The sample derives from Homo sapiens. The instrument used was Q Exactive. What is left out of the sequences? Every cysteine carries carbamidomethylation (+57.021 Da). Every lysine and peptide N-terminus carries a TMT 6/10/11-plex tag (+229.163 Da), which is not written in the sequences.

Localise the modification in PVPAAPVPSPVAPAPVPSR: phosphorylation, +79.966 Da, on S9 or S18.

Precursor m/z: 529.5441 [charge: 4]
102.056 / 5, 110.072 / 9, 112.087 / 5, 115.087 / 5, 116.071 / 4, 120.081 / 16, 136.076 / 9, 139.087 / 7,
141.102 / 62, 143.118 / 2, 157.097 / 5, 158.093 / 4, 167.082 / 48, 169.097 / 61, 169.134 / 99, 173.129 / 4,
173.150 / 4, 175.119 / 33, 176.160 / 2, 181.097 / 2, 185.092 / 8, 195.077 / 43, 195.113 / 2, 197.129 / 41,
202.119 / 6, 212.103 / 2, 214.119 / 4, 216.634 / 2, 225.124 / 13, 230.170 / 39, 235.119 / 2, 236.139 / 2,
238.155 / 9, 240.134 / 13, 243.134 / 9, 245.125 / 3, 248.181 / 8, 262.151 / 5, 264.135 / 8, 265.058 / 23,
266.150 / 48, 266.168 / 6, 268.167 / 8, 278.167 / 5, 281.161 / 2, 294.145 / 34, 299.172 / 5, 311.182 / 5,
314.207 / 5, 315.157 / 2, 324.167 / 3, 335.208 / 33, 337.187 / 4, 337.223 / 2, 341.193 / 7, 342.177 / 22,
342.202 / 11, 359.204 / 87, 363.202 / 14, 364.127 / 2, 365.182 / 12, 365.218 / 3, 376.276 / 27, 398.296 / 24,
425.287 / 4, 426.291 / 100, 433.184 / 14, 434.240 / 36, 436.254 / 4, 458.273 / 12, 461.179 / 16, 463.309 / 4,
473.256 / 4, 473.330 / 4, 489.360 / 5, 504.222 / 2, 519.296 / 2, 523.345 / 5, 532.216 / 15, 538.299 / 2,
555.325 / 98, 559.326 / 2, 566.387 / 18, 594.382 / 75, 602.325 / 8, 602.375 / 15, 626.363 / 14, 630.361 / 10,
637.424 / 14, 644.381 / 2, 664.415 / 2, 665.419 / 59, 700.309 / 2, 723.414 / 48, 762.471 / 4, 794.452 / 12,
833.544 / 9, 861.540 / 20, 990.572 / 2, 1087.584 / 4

With the modification on S9 there is a fit to y3 at 359.204, y5 at 555.325 and y7 at 723.414; with it on S18 there is not. Site assignment: S9 (PVPAAPVPS(ph)PVAPAPVPSR).

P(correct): 99%
What each peak is: 175.119 y1, 262.151 y2, 359.204 y3, 458.273 y4, 555.325 y5, 278.167 y5 2+, 626.363 y6, 723.414 y7, 794.452 y8, 990.572 y10, 426.291 b2, 523.345 b3, 594.382 b4, 665.419 b5, 762.471 b6, 861.540 b7, 158.093 y1-NH3, 245.125 y2-NH3, 341.193 y3-H2O, 342.177 y3-NH3, 538.299 y5-NH3, 398.296 a2, 566.387 a4, 637.424 a5, 833.544 a7, 240.134 int PAA, 266.150 int PAP, 268.167 int VPA, 337.187 int PAAP, 364.127 int VPS(ph), 365.218 int APVP, 436.254 int PAAPV, 461.179 int PVPS(ph), 532.216 int PS(ph)PVA, 112.087 immonium R-NH3, 230.170 tag ion